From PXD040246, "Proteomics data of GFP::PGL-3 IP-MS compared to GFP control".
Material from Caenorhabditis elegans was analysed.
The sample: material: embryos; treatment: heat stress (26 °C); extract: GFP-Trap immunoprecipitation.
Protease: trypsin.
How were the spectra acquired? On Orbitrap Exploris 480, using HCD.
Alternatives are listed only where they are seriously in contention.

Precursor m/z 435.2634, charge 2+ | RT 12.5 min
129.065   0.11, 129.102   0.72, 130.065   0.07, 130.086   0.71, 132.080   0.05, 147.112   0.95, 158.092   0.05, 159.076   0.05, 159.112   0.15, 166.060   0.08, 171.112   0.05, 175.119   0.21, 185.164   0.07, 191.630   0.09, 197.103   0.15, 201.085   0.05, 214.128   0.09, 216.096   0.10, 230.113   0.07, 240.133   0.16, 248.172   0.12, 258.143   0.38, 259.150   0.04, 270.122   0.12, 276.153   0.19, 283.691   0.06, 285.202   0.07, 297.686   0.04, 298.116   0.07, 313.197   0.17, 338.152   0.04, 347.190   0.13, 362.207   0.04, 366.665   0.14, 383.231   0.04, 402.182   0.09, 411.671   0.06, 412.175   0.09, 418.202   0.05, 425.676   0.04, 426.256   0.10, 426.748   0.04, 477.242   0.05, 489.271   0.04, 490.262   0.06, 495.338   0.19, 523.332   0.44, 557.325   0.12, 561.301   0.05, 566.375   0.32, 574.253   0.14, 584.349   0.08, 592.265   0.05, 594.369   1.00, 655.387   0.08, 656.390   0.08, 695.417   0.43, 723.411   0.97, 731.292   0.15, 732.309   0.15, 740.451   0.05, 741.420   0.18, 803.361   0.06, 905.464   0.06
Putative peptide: GRVPLAEK
How sure: near certain, 98%
Modifications: none
Formula: C38H68N12O11
Calculated monoisotopic mass: 868.5131 Da
Mass error: -0.9 ppm
Backbone bonds with an ion: 5 of 7
Source protein: DNA polymerase alpha subunit B (div-1, Q21625)
Species: Caenorhabditis elegans
Stretches of unproven order: G1-R2, P4-L5
Annotation:
594.369,b6
723.411,b7
147.112,y1
129.102,y1-H2O
130.086,y1-NH3
523.332,b5
695.417,a7
258.143,y2-H2O
566.375,a6
276.153,y2
495.338,a5
313.197,b3
197.103,b2-NH3
347.190,y3
557.325,y5
426.256,precursor-H2O++
214.128,b2
656.390,y6
285.202,a3
201.085,int. AE
362.207,b7++
426.748,precursor-NH3++
297.686,b6++